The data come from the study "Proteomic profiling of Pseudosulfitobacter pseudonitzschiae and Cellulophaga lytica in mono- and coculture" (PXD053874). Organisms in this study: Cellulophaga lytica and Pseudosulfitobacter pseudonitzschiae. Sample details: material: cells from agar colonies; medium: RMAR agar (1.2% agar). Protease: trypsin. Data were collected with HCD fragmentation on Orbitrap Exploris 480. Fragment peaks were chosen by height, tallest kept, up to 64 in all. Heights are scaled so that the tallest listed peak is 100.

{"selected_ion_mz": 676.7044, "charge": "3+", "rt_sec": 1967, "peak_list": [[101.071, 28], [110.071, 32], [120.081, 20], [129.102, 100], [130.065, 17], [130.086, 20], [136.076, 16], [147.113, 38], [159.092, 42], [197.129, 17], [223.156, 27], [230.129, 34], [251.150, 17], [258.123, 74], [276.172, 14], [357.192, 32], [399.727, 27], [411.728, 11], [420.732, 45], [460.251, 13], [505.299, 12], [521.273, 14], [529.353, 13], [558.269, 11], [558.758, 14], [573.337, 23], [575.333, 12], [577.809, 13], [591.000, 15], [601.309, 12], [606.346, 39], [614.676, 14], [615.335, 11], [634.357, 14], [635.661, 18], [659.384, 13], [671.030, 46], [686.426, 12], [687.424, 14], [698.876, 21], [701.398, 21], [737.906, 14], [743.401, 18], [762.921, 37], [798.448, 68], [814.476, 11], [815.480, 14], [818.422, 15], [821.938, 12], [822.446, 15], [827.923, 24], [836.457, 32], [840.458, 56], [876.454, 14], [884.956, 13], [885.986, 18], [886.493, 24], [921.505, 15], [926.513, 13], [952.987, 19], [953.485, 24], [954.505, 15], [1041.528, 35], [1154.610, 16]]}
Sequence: WAVFKELLSNPHTASSLK
How sure: 0.99
Chemical formula: C94H146N24O26; Calculated monoisotopic mass: 2027.0840 Da; Precursor mass error: +3.6 ppm; Share of listed intensity explained: 64%; Bond coverage: 15 of 17; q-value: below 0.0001; Residues whose order the peaks leave open: A14-S16
Labelled peaks: 129.102 -> y1-H2O, 258.123 -> b2, 840.458 -> y8, 671.030 -> p-NH3^3, 420.732 -> y8^2, 159.092 -> imm. W, 606.346 -> y6, 147.113 -> y1, 762.921 -> y14^2, 1041.528 -> y10, 230.129 -> a2, 836.457 -> y15^2, 357.192 -> b3, 110.071 -> imm. H, 886.493 -> y16^2 iso1, 698.876 -> y13^2, 130.086 -> y1-NH3, 120.081 -> imm. F, 743.401 -> y7, 885.986 -> y16^2, 1154.610 -> y11, 921.505 -> y17^2, 591.000 -> y16^3, 822.446 -> y8-H2O, 954.505 -> y9, 614.676 -> y17^3, 521.273 -> y10^2, 876.454 -> b16-NH3^2, 276.172 -> int. FK, 634.357 -> y12^2, 577.809 -> y11^2, 884.956 -> b16^2, 505.299 -> y5, 615.335 -> b5-NH3, 411.728 -> y8-H2O^2